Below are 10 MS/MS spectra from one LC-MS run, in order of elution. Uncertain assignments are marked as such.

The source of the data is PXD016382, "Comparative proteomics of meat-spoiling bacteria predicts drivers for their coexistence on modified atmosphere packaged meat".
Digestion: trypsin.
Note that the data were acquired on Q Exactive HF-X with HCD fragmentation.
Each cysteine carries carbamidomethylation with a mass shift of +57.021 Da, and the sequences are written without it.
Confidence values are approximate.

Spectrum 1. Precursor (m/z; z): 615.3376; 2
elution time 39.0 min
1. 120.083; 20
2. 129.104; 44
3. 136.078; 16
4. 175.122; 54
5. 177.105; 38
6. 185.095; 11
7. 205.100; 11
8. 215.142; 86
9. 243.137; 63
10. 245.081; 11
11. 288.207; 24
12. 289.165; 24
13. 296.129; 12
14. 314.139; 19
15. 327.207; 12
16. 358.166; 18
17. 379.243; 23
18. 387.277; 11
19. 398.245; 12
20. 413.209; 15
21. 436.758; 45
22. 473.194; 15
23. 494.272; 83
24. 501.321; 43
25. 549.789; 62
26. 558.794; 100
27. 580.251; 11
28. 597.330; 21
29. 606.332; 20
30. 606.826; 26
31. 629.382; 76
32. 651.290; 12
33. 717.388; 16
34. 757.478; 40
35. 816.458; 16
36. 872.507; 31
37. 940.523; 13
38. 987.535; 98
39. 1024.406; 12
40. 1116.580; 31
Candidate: IEDDKQNVIR
Certainty: 0.99
Fragment annotation: y9++ (558.794) | y8 (987.535) | a2 (215.142) | y8++ (494.272) | y5 (629.382) | b2 (243.137) | y9-H2O++ (549.789) | y1 (175.122) | y7++ (436.758) | y4 (501.321) | y6 (757.478) | y7 (872.507) | y9 (1116.580) | prec-NH3++ (606.826) | y2 (288.207) | y6++ (379.243) | prec-H2O++ (606.332) | b3 (358.166) | b4 (473.194) | internal NVI (327.207) | internal ED (245.081) | y3 (387.277)

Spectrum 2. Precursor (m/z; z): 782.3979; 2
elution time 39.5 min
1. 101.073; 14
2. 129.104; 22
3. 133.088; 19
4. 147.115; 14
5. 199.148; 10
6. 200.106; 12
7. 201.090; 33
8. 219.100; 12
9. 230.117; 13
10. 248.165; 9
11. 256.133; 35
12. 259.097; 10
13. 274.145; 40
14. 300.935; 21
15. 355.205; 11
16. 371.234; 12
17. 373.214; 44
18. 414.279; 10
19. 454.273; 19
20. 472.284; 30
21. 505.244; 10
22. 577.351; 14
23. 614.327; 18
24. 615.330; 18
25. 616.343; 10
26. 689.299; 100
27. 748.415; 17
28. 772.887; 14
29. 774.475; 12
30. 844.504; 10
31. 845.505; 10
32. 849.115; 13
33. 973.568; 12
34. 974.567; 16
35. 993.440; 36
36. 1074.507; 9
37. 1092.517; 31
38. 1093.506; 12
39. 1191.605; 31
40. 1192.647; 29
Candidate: SSVVVVGTQW(+15.99)GDEGK
Certainty: 0.35
Fragment annotation: y6-H2O (689.299) | b4 (373.214) | b3 (274.145) | y9 (993.440) | b3-H2O (256.133) | y10 (1092.517) | b5 (472.284) | y1-H2O (129.104) | b5-H2O (454.273) | y1 (147.115) | Q immonium (101.073) | internal TQ (230.117) | b4-H2O (355.205) | internal VV (199.148) | y10-H2O (1074.507)

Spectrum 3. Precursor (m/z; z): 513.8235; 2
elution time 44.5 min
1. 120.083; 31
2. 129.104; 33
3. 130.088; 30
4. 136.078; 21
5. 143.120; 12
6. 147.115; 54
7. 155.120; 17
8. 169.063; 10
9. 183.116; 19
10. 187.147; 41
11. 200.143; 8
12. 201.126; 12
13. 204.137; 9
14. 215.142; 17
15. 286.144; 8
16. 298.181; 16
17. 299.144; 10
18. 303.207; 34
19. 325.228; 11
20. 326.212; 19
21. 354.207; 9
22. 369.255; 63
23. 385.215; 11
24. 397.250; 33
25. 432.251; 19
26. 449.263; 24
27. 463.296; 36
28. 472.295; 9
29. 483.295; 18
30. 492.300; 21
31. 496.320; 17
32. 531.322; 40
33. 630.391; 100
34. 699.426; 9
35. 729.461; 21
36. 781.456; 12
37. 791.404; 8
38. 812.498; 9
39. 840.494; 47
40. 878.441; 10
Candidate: TIT(-18.01)VVVEGVK
Certainty: 0.90
Fragment annotation: y6 (630.391) | a4 (369.255) | y1 (147.115) | a2 (187.147) | y5 (531.322) | y9++ (463.296) | y3 (303.207) | b4 (397.250) | y1-H2O (129.104) | y1-NH3 (130.088) | y7 (729.461) | y4 (432.251) | internal T(-18.01)V (183.116) | internal T(-18.01)V-CO (155.120) | b2 (215.142) | b5 (496.320) | b3 (298.181) | b8 (781.456) | internal VVEG (385.215) | y8 (812.498) | internal VEG (286.144)

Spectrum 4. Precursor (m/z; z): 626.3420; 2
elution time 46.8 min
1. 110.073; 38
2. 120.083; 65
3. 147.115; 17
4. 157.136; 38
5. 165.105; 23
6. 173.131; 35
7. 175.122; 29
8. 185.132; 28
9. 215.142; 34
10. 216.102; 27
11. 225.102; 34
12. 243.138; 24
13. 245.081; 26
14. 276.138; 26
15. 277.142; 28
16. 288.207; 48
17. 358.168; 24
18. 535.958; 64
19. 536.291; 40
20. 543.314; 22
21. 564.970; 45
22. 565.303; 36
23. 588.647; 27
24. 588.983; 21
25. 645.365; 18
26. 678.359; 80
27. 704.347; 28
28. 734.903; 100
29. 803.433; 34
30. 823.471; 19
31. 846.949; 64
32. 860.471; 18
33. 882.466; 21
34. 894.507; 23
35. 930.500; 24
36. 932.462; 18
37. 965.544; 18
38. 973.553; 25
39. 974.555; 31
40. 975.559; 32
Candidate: TGGAAAVESLTFK
Certainty: 0.80
Fragment annotation: F immonium (120.083) | b3 (216.102) | y8 (894.507) | y7 (823.471) | y9 (965.544) | y1 (147.115)

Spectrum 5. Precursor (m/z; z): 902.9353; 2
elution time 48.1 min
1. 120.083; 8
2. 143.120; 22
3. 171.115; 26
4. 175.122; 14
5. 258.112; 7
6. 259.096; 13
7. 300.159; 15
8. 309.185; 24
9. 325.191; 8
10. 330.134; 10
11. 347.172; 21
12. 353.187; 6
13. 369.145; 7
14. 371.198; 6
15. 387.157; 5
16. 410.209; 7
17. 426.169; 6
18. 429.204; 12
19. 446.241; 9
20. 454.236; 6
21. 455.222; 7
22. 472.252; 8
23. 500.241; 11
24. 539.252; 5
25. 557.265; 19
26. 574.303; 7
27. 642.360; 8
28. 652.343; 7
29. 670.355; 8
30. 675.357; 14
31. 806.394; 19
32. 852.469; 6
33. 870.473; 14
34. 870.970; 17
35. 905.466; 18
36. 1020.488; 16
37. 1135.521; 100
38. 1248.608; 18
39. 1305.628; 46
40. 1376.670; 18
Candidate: GLEEAGIN(+0.98)DVMTQVGDR
Certainty: 0.99
Fragment annotation: y10 (1135.521) | y12 (1305.628) | b2 (171.115) | a2 (143.120) | y3 (347.172) | y7 (806.394) | b6 (557.265) | y11 (1248.608) | y8 (905.466) | y13 (1376.670) | y9 (1020.488) | b3 (300.159) | y6 (675.357) | y1 (175.122) | internal EE (259.096) | b4 (429.204) | b5 (500.241) | internal EEA (330.134) | y4 (446.241) | a7 (642.360) | b7 (670.355) | b7-H2O (652.343) | internal EAG (258.112) | y5 (574.303) | internal EAGI (371.198) | internal EEAG (387.157) | b6-H2O (539.252)

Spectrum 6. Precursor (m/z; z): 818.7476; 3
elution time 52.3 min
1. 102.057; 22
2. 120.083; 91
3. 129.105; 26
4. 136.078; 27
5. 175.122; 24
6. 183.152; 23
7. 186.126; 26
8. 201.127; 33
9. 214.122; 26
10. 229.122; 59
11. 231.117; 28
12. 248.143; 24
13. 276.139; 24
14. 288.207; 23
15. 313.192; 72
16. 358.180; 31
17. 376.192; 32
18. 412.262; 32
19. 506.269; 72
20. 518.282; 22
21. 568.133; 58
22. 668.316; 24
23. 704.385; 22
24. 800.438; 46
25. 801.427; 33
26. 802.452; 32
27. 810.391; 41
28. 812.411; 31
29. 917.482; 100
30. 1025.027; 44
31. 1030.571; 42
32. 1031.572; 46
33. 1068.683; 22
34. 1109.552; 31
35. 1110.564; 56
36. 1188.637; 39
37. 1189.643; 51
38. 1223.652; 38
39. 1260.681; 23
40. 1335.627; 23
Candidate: QFEPIEGTEKEELLYEGWQK with an M+1 precursor
Certainty: 0.35
Fragment annotation: F immonium (120.083) | y17++ (1025.027) | y6 (810.391) | prec-H2O+++ (812.411) | Y immonium (136.078) | a2 (248.143) | b2 (276.139) | y4 (518.282)

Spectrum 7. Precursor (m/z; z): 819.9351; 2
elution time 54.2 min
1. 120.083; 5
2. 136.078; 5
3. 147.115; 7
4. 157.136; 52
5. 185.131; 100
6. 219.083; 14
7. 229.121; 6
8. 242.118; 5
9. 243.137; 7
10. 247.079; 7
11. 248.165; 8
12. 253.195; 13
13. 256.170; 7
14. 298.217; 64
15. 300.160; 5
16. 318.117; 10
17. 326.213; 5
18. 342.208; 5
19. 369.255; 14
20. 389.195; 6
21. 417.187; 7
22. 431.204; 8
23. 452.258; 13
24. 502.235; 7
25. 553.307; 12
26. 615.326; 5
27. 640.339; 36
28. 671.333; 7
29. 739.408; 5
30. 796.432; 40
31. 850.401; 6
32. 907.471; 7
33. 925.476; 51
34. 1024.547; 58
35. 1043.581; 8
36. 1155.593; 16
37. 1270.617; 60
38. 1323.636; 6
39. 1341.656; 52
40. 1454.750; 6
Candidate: ALIAN(+0.98)MVEGVSTGFTK
Certainty: 0.99
Fragment annotation: b2 (185.131) | b3 (298.217) | y12 (1270.617) | y10 (1024.547) | a2 (157.136) | y13 (1341.656) | y9 (925.476) | y8 (796.432) | y6 (640.339) | y11 (1155.593) | b4 (369.255) | internal N(+0.98)M-CO (219.083) | y4 (452.258) | y5 (553.307) | internal AN(+0.98)M (318.117) | y2 (248.165) | internal IAN(+0.98)M (431.204) | y13++ (671.333) | internal N(+0.98)M (247.079) | internal AN(+0.98)MV (417.187) | y9-H2O (907.471) | y1 (147.115) | y13-H2O (1323.636) | y14 (1454.750) | internal VE (229.121) | b6 (615.326) | F immonium (120.083) | y7 (739.408) | internal IAN(+0.98) (300.160)

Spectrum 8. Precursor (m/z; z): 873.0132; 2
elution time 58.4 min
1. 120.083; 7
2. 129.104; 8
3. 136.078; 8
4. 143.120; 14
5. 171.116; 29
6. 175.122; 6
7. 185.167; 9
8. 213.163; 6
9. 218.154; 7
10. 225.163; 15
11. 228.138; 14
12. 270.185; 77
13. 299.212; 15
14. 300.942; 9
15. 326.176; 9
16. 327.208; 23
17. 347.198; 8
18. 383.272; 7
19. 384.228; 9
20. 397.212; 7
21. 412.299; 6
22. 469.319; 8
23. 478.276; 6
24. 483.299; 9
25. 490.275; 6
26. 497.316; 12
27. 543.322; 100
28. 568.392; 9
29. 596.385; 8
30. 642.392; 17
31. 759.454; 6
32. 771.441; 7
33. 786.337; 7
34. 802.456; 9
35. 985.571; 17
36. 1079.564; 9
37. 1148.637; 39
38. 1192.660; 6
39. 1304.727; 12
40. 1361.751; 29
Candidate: GIVLGGVYITEVPVEAK with an M+1 precursor
Certainty: 0.99
Fragment annotation: y5 (543.322) | b3 (270.185) | y10 (1148.637) | y13 (1361.751) | b2 (171.116) | internal VLGG (327.208) | y9 (985.571) | y6 (642.392) | internal LGG (228.138) | a2 (143.120) | b6 (497.316) | y12 (1304.727) | a7 (568.392) | internal EVP (326.176) | internal IV-CO (185.167) | y3 (347.198) | a6 (469.319) | b7 (596.385) | Y immonium (136.078) | y1-H2O (129.104) | y7 (771.441) | internal PVEA (397.212) | b4 (383.272) | y2 (218.154) | internal IV (213.163) | b8 (759.454)

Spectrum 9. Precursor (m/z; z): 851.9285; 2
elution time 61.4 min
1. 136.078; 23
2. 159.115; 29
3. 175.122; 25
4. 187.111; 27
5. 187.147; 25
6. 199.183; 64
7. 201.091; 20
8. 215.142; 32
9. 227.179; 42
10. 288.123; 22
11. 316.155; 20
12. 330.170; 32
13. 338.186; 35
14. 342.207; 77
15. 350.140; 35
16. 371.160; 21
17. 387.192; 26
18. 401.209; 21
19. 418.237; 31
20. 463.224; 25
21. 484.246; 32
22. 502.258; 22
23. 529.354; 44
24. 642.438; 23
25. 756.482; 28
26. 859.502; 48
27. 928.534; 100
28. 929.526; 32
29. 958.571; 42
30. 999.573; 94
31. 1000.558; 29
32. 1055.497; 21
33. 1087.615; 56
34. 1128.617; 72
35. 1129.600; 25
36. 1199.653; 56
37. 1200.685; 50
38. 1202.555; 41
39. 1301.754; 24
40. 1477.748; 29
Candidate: SVEALFESCLLDYR with an M+1 precursor
Certainty: 0.99
Fragment annotation: y9 (1202.555) | y2 (338.186) | a2 (159.115) | b2 (187.111) | b4 (387.192) | y1 (175.122) | Y immonium (136.078) | y8 (1055.497) | b3 (316.155)

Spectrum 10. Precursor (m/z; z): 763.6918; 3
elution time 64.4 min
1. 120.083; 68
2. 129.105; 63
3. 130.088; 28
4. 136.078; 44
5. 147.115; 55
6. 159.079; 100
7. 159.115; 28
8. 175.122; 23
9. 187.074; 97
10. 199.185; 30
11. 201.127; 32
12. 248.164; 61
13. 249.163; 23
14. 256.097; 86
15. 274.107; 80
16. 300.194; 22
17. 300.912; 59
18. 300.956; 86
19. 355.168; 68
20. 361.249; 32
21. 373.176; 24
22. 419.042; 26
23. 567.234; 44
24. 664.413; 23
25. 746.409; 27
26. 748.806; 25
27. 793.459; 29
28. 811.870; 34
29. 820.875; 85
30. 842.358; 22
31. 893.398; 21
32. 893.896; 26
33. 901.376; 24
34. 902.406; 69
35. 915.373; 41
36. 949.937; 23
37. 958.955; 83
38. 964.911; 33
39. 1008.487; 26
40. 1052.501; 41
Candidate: DASVLYPSFDTFDEGFVLTK and a calcium ion in place of two protons (+37.947 Da), position not fixed by the fragments
Certainty: 0.90
Fragment annotation: a2 (159.079) | b2 (187.074) | b3-H2O (256.097) | y14++ (820.875) | y16++ (958.955) | b3 (274.107) | y15++ (902.406) | b4-H2O (355.168) | F immonium (120.083) | y1-H2O (129.105) | y2 (248.164) | y1 (147.115) | Y immonium (136.078) | y14-H2O++ (811.870) | y3 (361.249) | y7 (793.459) | y1-NH3 (130.088) | y15-NH3++ (893.896) | y17++ (1008.487) | b4 (373.176) | y6 (664.413) | y16-H2O++ (949.937) | internal SVL (300.194) | y15-H2O++ (893.398)